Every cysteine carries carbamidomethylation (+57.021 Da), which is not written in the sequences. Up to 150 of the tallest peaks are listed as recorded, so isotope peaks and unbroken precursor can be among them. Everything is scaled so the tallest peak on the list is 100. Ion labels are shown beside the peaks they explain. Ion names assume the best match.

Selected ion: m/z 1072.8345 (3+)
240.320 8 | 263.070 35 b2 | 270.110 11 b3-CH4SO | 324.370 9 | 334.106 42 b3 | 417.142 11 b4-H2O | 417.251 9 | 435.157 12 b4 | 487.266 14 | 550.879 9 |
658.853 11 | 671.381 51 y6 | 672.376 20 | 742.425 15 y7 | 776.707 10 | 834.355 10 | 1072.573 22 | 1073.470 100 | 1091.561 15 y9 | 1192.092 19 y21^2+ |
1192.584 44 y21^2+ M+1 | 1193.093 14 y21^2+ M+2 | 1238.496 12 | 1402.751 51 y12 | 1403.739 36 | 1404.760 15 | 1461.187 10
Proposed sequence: M[+15.9949]DATANDVPSSYDVQGFPTIYWAPANNKK
Match probability: 90%
Alternative assignments: none
Formula: C143H210N36O47S
Calculated monoisotopic mass: 3215.4870 Da
Precursor mass error: -1.6 ppm
Matched intensity: 52%
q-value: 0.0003
From protein: Protein disulfide-isomerase (TRIADDRAFT_63251, B3RSE4)
Position in protein: 400-428
Neutral mass: 3215.482 Da
Residues whose order the peaks leave open: M1-D2, A5-V8, P9-F17, P18-I20, Y21-W22, P24-K29

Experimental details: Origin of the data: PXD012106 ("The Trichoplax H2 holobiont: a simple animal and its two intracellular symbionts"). The sample was taken from Trichoplax sp. H2. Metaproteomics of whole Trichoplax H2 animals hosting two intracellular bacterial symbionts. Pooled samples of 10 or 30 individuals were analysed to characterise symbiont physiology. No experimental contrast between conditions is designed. The sample: material: whole animals. The proteins had been digested by trypsin. Fragmentation: HCD; instrument: Q Exactive.